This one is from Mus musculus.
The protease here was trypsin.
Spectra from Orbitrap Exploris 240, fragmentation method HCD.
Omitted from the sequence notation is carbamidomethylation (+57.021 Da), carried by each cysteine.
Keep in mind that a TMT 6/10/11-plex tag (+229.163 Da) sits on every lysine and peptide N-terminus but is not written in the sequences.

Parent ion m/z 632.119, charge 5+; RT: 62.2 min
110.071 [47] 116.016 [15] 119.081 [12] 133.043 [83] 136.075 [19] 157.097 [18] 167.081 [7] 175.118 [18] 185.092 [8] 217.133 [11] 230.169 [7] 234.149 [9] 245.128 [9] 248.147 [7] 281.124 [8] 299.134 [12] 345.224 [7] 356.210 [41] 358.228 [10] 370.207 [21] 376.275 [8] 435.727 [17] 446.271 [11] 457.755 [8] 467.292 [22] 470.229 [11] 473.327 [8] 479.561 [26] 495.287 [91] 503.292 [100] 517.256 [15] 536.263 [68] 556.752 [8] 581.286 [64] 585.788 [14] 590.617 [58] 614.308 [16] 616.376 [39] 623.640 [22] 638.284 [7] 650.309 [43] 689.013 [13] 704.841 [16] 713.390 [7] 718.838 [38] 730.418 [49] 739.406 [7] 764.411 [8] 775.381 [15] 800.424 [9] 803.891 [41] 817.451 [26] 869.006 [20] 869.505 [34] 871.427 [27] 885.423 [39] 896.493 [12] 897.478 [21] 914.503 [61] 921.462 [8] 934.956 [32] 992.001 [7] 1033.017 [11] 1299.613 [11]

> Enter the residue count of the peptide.
26 residues in total.

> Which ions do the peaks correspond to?
175.118 y1, 345.224 y3, 446.271 y4, 503.292 y5, 616.376 y6, 730.418 y7, 817.451 y8, 914.503 y9, 457.755 y9²⁺, 358.228 b2, 495.287 b3, 248.147 b3²⁺, 739.406 b5, 370.207 b5²⁺, 435.727 b6²⁺, 585.788 b8²⁺, 1299.613 b9, 650.309 b9²⁺, 718.838 b10²⁺, 479.561 b10³⁺, 775.381 b11²⁺, 517.256 b11³⁺, 803.891 b12²⁺, 536.263 b12³⁺, 885.423 b13²⁺, 590.617 b13³⁺, 934.956 b14²⁺, 623.640 b14³⁺, 713.390 y7-NH3, 800.424 y8-NH3, 896.493 y9-H2O, 897.478 y9-NH3, 1033.017 b16-H2O²⁺, 467.292 a3, 157.097 int(PS-CO), 167.081 int(PS-H2O), 185.092 int(PS), 217.133 int(PF-CO), 245.128 int(PF), 281.124 int(PSN-H2O), 299.134 int(PSN), 110.071 imm. H, 133.043 imm. C(cam), 136.075 imm. Y, 230.169 whole tag

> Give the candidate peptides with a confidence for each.
AGHPFMWNEHLGYVLTCPSNLGTGLR
Confidence in the match: confident, 99%
Lower-ranked matches: none

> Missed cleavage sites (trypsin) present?
Count: 0.

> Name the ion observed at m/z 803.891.
m/z 803.891 = b12²⁺; the first 12 residues (AGHPFMWNEHLG), charge 2+.